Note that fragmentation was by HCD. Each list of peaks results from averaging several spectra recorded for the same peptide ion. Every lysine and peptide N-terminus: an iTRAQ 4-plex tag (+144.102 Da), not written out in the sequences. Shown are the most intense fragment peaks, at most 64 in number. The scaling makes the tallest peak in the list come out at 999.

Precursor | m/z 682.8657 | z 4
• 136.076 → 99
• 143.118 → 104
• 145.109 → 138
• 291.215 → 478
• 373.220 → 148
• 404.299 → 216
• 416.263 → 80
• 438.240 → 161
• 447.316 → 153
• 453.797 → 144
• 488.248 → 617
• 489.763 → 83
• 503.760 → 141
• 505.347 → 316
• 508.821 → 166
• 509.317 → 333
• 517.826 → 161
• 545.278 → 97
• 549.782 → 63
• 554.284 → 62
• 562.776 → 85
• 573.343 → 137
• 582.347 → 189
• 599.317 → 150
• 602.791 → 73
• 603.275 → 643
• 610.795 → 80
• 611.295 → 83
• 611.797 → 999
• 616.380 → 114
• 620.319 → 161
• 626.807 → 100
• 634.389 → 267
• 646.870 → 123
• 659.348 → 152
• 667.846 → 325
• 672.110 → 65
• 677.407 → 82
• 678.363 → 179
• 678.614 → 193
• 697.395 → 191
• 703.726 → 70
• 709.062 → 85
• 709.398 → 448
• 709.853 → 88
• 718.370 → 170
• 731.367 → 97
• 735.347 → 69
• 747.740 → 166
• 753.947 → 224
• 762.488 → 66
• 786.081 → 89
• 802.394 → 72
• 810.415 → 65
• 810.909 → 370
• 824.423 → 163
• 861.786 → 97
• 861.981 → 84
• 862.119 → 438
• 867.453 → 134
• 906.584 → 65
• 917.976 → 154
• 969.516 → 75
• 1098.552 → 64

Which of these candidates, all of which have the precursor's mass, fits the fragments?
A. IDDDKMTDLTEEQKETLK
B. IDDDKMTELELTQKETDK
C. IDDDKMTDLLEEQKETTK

Answer: A, IDDDKMTDLTEEQKETLK.

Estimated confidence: confident
Fragment annotation:
611.797 b8++
603.275 b4
488.248 b3
291.215 y1
709.398 y14+++
509.317 y6-NH3++
505.347 y3
634.389 y4
404.299 y2
678.614 precursor-NH3++++
697.395 y9++
582.347 y7++
678.363 precursor-H2O++++
508.821 y6-H2O++
747.740 y15+++
824.423 y17+++
517.826 y6++
438.240 b5++
620.319 internal-DKMT
659.348 internal-EEQK
373.220 b2
453.797 y5++
503.760 b6++
145.109 whole tag
573.343 y7-H2O++
646.870 y8++
616.380 y4-H2O
545.278 b7-H2O++
786.081 y16+++
709.853 b10-H2O++
861.981 y12++
602.791 b8-H2O++
906.584 y5
554.284 b7++